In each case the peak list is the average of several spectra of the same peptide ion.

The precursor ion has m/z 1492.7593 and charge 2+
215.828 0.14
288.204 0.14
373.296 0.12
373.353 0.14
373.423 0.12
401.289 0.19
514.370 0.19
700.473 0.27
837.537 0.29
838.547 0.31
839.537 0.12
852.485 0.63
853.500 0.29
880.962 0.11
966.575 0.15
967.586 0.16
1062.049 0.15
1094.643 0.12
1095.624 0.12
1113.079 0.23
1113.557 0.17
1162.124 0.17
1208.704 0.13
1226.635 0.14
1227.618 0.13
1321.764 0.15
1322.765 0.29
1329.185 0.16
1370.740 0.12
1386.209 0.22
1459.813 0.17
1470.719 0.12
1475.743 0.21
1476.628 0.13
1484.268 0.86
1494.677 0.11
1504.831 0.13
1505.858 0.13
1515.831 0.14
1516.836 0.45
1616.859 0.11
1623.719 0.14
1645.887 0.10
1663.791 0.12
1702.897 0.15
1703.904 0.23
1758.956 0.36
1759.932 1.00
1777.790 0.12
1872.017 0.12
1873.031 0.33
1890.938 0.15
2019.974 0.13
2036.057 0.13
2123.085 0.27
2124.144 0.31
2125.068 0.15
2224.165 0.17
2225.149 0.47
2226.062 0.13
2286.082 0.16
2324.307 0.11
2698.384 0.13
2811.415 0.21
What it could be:
#1 LTNGFEVTSYIGGEGHN[+0.9840]LQEHSVILIR	very high, 98%
Modifications: deamidation on N17 | Calculated monoisotopic mass: 2983.5039 Da | Backbone bonds with an ion: 20 of 26 | Order not fixed by the main ion series: L1-F5, S22-V23, I26-R27
Ions assigned:
m/z 288.20: y2
m/z 401.29: y3
m/z 514.37: y4
m/z 700.47: y6
m/z 837.54: y7
m/z 838.55: y7 13C
m/z 839.54: y7 13C2
m/z 966.58: y8
m/z 967.59: y8 13C
m/z 1062.05: y19^2
m/z 1094.64: y9
m/z 1162.12: y21^2
m/z 1226.64: y22^2
m/z 1227.62: b23-NH3^2
m/z 1322.77: y11
m/z 1459.81: y12
m/z 1484.27: parent-NH3^2
m/z 1516.84: y13
m/z 1645.89: y14
m/z 1702.90: y15
m/z 1703.90: y15 13C
m/z 1759.93: y16
m/z 1777.79: b17
m/z 1873.03: y17
m/z 1890.94: b18
m/z 2036.06: y18
m/z 2123.09: y19
m/z 2224.17: y20

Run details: The material is from Escherichia coli. Fragmentation mode: HCD.